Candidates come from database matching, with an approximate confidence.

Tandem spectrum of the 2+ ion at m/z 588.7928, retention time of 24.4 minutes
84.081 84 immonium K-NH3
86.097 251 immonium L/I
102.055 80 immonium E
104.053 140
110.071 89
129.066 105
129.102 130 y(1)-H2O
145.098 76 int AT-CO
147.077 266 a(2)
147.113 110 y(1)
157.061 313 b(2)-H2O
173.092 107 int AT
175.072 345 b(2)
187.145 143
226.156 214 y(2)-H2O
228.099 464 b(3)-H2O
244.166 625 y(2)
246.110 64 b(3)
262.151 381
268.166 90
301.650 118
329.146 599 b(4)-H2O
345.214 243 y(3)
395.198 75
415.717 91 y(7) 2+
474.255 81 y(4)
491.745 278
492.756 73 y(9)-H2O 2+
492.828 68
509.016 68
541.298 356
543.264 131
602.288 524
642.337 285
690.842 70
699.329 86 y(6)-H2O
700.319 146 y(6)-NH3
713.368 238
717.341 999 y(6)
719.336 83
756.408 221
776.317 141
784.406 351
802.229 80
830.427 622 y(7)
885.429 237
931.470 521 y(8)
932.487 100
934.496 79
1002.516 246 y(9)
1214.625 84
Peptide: SSATIQN[Deamidated]ETPK
Estimated probability: 0.80
Other candidates: SSATIQ[Deamidated]NETPK 0.15
The doubt is over which residue is modified.
Protein match: Protein FAM76B (FAM76B, Q5HYJ3)
Species: Homo sapiens
Observed mass: 1175.571 Da

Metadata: Sample species: Homo sapiens. Sample conditions: strain: U2OS; extract: His10-SUMO-2 conjugate purification (denaturing). Digested with trypsin. Fragmentation was done with HCD.